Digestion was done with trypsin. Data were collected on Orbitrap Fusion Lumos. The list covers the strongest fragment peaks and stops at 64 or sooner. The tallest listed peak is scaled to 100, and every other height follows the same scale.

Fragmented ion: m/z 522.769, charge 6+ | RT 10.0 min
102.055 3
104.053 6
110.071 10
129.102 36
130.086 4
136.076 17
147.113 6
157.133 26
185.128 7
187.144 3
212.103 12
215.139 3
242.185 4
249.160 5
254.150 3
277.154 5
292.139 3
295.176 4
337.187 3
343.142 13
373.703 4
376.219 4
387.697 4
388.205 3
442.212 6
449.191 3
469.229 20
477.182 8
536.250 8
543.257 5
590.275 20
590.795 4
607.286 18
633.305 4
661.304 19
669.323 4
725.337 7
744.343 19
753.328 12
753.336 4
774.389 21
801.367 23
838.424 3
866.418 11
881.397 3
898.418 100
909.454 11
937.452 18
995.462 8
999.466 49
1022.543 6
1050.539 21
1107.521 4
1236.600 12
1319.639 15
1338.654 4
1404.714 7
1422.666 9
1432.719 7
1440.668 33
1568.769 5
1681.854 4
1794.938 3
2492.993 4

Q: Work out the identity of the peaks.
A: 147.11 (y1 +K) | 376.22 (y3 +TQ) | 536.25 (y4 +C(cam)) | 607.29 (y5 +A) | 744.34 (y6 +H) | 801.37 (y7 +G) | 898.42 (y8 +P) | 999.47 (y9 +T) | 1440.67 (y13) | 1568.77 (y14 +K) | 1681.85 (y15 +L) | 1794.94 (y16 +L) | 185.13 (b2 +AL) | 661.30 (b6) | 774.39 (b7 +I) | 387.70 (b7 2+) | 937.45 (b8 +Y) | 469.23 (b8 2+) | 1050.54 (b9 +L) | 1236.60 (b11 +EG) | 669.32 (b12 2+ +T) | 129.10 (y1-H2O) | 130.09 (y1-NH3) | 881.40 (y8-NH3) | 1422.67 (y13-H2O) | 254.15 (b3-H2O) | 1319.64 (b12-H2O) | 1432.72 (b13-H2O) | 157.13 (a2) | 909.45 (a8) | 1022.54 (a9) | 187.14 (TL-CO internal) | 212.10 (PN internal) | 215.14 (TL internal) | 242.19 (LK internal) | 249.16 (IY-CO internal) | 277.15 (IY internal) | 292.14 (PGH internal) | 343.14 (PNM internal) | 442.21 (PNMV internal) | 477.18 (SDHH internal) | 543.26 (PNMVT internal) | 102.06 (imm. E) | 104.05 (imm. M) | 110.07 (imm. H) | 136.08 (imm. Y)

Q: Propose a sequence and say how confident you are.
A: ALSDHHIYLEGTLLKPNMVTPGHAC(cam)TQK
Match probability: 99%

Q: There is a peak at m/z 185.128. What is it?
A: It is b2 at m/z 185.128: the first 2 residues (AL), charge 1+.